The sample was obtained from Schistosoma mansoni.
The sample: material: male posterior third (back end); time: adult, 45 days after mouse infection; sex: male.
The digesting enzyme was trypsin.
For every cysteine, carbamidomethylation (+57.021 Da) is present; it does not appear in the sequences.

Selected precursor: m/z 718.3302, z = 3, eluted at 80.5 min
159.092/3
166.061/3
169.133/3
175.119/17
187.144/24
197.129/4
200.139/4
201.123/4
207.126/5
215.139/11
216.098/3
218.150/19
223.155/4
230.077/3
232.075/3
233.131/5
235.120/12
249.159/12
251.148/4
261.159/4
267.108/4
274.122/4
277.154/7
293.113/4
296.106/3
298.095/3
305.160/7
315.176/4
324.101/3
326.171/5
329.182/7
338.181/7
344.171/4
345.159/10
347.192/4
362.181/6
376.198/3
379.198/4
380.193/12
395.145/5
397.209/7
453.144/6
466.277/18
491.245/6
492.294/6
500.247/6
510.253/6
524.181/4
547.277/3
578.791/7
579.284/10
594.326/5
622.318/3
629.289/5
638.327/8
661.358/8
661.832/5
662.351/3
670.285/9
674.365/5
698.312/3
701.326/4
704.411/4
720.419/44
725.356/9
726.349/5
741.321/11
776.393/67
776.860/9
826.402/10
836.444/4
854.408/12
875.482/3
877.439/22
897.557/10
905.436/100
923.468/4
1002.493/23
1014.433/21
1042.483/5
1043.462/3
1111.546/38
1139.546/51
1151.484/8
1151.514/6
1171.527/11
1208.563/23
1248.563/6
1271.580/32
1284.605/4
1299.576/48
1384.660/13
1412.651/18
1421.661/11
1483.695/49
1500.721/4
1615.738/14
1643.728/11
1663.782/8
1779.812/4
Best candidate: YILRDDEPHCLACYEAK (prob. 99%)
Modifications: only the fixed ones
Molecular formula: C93H141N25O30S2
Share of listed intensity explained: 61%
Backbone bonds with an ion: 12 of 16
Observed mass: 2151.969 Da
Peaks accounted for:
ion	m/z
y2-H2O	200.139
y2-NH3	201.123
y2	218.150
AC internal	232.075
PH internal	235.120
a2	249.159
CL internal	274.122
b2	277.154
YE internal	293.113
CY-CO internal	296.106
HC internal	298.095
CY internal	324.101
y3-H2O	329.182
CLA internal	345.159
y3	347.192
CYE internal	453.144
LRDD internal	500.247
y4	510.253
ACYE internal	524.181
b5	661.358
y5	670.285
b11-NH3^2	698.312
y6	741.321
b6	776.393
y7	854.408
a7	877.439
b7	905.436
b8	1002.493
y8	1014.433
a9	1111.546
b9	1139.546
y9	1151.484
a10	1271.580
b10	1299.576
a11	1384.660
b11	1412.651
b12	1483.695
a13	1615.738
b13	1643.728